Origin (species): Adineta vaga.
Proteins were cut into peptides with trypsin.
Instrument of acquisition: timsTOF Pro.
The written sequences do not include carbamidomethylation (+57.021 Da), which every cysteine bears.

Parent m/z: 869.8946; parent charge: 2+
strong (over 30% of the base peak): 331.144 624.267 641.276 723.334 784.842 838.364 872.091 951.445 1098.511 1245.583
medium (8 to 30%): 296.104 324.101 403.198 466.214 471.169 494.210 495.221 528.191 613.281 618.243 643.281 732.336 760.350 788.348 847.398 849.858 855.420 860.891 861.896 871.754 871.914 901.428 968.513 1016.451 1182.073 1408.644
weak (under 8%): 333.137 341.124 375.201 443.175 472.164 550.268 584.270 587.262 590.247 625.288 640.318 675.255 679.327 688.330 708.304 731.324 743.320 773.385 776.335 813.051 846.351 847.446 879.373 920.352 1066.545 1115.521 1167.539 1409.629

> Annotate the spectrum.
495.22 is y4, 624.27 is y5 +E, 723.33 is y6 +V, 838.36 is y7 +D, 951.45 is y8 +L, 1098.51 is y9 +F, 1245.58 is y10 +F, 1408.64 is y11 +Y, 784.84 is y12^2 +C, 331.14 is b3 +GIC, 494.21 is b4 +Y, 641.28 is b5 +F, 788.35 is b6 +F, 901.43 is b7 +L, 1016.45 is b8 +D, 1115.52 is b9 +V, 776.34 is y12-NH3^2, 466.21 is a4, 613.28 is a5, 760.35 is a6, 860.89 is parent-H2O^2, 296.10 is CY-CO internal, 324.10 is CY internal, 471.17 is CYF internal, 618.24 is CYFF internal

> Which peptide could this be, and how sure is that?
GICYFFLDVECSTK (0.99)

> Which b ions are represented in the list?
b3, b4, b5, b6, b7, b8 and b9.